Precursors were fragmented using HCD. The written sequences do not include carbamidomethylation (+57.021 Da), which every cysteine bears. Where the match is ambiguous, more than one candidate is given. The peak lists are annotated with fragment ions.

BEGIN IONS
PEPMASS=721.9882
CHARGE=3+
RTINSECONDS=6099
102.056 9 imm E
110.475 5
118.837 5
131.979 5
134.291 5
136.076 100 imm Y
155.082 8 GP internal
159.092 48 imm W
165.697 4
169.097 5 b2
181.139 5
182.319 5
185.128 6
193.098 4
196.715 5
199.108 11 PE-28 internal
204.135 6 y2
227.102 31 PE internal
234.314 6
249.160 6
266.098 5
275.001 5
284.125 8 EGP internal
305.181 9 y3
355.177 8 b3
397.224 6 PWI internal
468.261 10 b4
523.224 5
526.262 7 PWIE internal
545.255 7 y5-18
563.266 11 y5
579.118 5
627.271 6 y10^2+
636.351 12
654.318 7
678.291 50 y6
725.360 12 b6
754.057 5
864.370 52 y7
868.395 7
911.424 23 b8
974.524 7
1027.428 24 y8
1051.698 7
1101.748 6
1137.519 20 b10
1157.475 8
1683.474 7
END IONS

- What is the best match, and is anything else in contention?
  {"APWIEQEGPEYWDEETGK": "99%"}